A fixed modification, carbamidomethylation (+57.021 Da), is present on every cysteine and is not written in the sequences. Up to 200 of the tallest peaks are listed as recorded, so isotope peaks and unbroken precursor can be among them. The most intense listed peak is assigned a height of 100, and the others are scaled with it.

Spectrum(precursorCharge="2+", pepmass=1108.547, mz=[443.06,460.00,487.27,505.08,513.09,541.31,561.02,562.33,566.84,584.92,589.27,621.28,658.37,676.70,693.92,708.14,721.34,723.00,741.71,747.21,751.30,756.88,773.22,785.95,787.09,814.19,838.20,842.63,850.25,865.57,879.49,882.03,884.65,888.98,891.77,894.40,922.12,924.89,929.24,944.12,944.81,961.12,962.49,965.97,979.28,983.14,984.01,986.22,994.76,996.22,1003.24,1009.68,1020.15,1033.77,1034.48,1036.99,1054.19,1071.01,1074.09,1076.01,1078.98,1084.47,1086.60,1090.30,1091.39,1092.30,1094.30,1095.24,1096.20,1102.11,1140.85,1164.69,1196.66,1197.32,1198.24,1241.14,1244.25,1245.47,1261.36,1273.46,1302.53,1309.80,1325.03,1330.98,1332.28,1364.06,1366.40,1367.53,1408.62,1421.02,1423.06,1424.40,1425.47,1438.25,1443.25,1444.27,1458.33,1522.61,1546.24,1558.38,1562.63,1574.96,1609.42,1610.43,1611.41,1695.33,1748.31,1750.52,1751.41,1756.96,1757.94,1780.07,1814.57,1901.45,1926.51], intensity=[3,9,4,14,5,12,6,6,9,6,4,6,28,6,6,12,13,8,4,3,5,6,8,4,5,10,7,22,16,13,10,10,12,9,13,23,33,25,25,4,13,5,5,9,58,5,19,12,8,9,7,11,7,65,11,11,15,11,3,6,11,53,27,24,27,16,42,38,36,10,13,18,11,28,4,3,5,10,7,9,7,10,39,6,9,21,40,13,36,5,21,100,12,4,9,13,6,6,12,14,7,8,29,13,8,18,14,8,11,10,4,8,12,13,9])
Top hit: DENTFSVGGLYM[Oxidation]LDPLTTVK, 0.98
Mods: oxidation on M12 | Chemical formula: C98H154N22O34S | Monoisotopic mass: 2215.0719 Da | Matched intensity: 14% | Bonds covered: 9 of 19 | Residues whose order the peaks leave open: D1-N3, F5-S6, V7-G8, Y11-L13, L16-K20
Matched peaks: 1366.40 = y12, 658.37 = y6, 929.24 = y17++, 850.25 = b8, 1558.38 = b14, 1367.53 = y12 isotope, 1196.66 = y10, 1756.96 = y16, 1309.80 = y11, 460.00 = b4, 773.22 = y7, 1750.52 = b16-H2O, 1003.24 = b10-NH3, 1020.15 = b10, 1522.61 = y14, 693.92 = b6, 561.02 = y5, 589.27 = b5-H2O, 1757.94 = y16 isotope, 443.06 = b4-NH3

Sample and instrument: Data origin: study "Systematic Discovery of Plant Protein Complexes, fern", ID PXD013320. The biological source of the sample is Ceratopteris richardii. Sample conditions: run type: fraction series; material: frond extract; extract: native extract, size exclusion chromatography. Proteins were digested with trypsin. Data acquired on Orbitrap Fusion. Fragment tolerance: 0.5 m/z.